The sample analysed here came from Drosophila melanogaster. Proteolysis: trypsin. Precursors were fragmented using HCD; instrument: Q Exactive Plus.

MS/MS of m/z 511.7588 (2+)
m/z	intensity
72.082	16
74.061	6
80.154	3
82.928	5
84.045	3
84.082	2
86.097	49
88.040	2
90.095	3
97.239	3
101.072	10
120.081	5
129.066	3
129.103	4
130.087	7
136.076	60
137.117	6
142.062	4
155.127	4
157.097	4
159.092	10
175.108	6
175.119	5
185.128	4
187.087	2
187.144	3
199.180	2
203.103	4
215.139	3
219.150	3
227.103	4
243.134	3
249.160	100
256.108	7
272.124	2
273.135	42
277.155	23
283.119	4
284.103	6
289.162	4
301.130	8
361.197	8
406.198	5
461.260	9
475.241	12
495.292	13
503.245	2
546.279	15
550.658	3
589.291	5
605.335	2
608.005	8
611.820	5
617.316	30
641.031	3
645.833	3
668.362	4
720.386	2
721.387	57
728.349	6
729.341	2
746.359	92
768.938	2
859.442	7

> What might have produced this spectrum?
YIEAAWNR, 0.99

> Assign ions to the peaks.
84.045 imm(E-18), 86.097 imm(L/I), 136.076 imm(Y), 159.092 imm(W), 175.119 y1, 215.139 int IE-28, 243.134 int IE, 249.160 a2, 272.124 int EAA, 273.135 int WN-28, 277.155 b2, 289.162 y2, 301.130 int WN, 406.198 b3, 475.241 y3, 503.245 prec-17(2+), 546.279 y4, 617.316 y5, 728.349 y6-18, 746.359 y6, 859.442 y7

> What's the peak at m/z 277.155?
At m/z 277.155 the ion is b2, which denotes the first 2 residues (YI), charge 1+.

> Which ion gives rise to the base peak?
m/z 249.160 is due to a2, that is, the first 2 residues (YI), charge 1+, minus CO.